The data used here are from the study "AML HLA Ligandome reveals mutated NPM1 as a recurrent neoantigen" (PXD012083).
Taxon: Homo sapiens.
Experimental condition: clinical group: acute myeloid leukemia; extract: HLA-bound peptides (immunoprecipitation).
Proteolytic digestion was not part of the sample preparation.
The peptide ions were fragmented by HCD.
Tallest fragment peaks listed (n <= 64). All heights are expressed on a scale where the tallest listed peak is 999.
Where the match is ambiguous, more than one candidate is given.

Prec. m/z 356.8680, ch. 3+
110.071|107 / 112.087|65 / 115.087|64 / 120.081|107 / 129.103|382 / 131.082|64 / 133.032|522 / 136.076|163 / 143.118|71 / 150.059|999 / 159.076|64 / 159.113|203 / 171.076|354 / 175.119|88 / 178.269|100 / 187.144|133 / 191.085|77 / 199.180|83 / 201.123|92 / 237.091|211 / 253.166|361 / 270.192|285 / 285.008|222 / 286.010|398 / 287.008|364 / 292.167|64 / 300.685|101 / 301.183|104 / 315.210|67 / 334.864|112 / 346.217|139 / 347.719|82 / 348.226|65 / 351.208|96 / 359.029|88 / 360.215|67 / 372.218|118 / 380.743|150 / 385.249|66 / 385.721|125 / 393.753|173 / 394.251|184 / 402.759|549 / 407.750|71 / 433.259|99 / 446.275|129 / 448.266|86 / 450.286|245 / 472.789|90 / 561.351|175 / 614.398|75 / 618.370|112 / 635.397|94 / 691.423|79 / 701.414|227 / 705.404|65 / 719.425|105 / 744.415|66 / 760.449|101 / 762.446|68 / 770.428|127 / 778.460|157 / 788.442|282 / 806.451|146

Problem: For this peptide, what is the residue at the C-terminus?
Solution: Methionine (M).

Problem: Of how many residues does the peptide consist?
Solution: A total of 9 residues.

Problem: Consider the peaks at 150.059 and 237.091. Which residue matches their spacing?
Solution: With a residue mass of 87.032, serine (S) matches the gap of 87.032.

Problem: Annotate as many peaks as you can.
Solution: 150.059 y1; 237.091 y2; 270.192 b2; 433.259 b3; 561.351 b4; 618.370 b5; 719.425 b6; 360.215 b6^2+; 253.166 b2-NH3; 300.685 b5-H2O^2+; 701.414 b6-H2O; 351.208 b6-H2O^2+; 407.750 b7-H2O^2+; 691.423 a6; 448.266 int RYK; 112.087 immonium R-NH3; 136.076 immonium Y

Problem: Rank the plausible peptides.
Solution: LRYKGTLSM
Reliability: firm

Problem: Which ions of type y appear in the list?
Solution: y1 and y2.